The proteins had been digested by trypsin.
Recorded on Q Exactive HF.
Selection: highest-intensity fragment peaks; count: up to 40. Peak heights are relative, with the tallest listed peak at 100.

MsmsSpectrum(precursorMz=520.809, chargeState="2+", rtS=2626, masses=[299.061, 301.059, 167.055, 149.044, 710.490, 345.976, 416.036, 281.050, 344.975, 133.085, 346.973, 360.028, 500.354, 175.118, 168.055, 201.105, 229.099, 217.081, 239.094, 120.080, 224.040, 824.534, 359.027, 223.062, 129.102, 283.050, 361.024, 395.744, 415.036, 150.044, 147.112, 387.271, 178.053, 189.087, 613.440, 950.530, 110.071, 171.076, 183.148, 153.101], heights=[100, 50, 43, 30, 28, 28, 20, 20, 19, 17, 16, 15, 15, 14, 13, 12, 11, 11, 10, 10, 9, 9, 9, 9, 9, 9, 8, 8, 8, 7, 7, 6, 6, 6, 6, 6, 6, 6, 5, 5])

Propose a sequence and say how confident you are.
#1 TDNPLLVLR, very high

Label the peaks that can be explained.
710.490,y(6)
500.354,y(4)
175.118,y(1)
217.081,b(2)
824.534,y(7)
387.271,y(3)
189.087,a(2)
613.440,y(5)

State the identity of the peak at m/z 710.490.
That peak, m/z 710.490, is y(6): the last 6 residues (PLLVLR), charge 1+.

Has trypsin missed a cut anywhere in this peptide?
Zero missed sites.

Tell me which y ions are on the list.
y1, y3, y4, y5, y6 and y7.

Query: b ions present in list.
b2.